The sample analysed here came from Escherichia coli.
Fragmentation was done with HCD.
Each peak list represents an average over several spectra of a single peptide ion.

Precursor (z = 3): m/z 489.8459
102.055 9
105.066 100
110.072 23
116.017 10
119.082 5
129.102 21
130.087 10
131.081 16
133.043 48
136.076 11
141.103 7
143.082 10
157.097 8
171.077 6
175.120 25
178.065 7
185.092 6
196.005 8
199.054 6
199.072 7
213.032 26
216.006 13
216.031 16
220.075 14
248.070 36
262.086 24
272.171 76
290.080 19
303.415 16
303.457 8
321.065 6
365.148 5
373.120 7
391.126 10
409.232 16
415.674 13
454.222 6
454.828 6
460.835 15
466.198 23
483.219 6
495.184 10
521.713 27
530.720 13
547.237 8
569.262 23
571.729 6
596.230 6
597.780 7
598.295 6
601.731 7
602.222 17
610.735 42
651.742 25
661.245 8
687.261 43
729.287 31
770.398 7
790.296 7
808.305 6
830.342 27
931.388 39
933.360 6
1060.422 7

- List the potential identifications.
  SC[Carbamidomethyl]C[Carbamidomethyl]ETTC[Carbamidomethyl]C[Carbamidomethyl]HPR (0.99)

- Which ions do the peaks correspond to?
    102.06 imm(E)
  110.07 imm(H)
  133.04 imm(C(cam))
  175.12 y1
  220.08 a2
  248.07 b2
  262.09 TC[Carbamidomethyl] internal
  272.17 y2
  290.08 C[Carbamidomethyl]E internal
  321.07 C[Carbamidomethyl]C[Carbamidomethyl] internal
  365.15 y5++
  373.12 C[Carbamidomethyl]ET-H2O internal
  391.13 C[Carbamidomethyl]ET internal
  409.23 y3
  415.67 y6++
  460.84 y10+++
  466.20 y7++
  521.71 y8-H2O++
  530.72 y8++
  569.26 y4
  601.73 y9-H2O++
  602.22 y9-NH3++
  610.74 y9++
  729.29 y5
  830.34 y6
  931.39 y7
  1060.42 y8